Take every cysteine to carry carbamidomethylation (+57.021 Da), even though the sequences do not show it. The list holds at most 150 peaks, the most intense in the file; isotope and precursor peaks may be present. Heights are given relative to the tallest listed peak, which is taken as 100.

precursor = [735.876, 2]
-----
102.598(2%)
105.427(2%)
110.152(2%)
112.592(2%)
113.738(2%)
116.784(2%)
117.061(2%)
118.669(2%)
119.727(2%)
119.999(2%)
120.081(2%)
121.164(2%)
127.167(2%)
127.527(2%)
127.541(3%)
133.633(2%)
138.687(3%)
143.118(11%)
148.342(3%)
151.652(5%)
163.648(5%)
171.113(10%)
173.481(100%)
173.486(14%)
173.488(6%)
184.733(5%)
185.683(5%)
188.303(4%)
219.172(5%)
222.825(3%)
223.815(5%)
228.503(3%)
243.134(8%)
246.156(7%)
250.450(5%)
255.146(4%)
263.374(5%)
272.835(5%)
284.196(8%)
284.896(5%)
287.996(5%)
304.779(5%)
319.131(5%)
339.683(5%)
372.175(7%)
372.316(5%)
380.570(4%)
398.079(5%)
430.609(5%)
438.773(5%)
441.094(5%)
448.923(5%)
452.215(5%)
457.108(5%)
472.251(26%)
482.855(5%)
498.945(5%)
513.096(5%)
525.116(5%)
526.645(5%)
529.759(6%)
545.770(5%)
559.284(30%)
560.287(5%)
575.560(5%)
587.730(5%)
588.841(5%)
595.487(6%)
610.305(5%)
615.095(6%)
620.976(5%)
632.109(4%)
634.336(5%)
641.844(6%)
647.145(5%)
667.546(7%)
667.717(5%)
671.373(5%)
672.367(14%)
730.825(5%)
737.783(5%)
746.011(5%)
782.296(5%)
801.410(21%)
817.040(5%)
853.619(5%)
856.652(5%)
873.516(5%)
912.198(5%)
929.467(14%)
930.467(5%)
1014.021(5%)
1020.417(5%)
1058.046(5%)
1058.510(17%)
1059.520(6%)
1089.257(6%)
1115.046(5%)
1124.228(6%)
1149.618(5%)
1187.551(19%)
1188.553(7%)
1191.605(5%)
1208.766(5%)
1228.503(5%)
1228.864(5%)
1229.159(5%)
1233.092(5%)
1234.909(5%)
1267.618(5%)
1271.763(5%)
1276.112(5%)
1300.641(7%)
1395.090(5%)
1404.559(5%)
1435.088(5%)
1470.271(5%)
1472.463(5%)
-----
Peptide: AVIEEQELSPEAR
Estimated confidence: 99%
Mods: none | Molecular formula: C62H103N17O24 | Explained intensity: 28% | Cleavages seen: 9 of 12 | Source protein: MPN domain-containing protein (CHLRE_01g011500v5, A0A2K3E5K0) | Location: 259-271 | Protein's organism: Chlamydomonas reinhardtii
Identified fragments: y5+ 559.28, y4+ 472.25, y7+ 801.41, y10+ 1187.55, y9+ 1058.51, y6+ 672.37, y8+ 929.47, a2+ 143.12, b2+ 171.11, b3+ 284.20, y2+ 246.16, y10+ M+1 1188.55, y11+ 1300.64, internal IEE 372.18, y9+ M+1 1059.52, y9++ 529.76, y8+ M+1 930.47, y5+ M+1 560.29

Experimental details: organism=Chlamydomonas reinhardtii. Recorded for this sample: material: soluble secretome of mating gametes; extract: SDS-PAGE gel slice, tryptic digest. Digestion of the proteins employed trypsin. The instrument was Orbitrap Fusion, and the fragmentation method was HCD.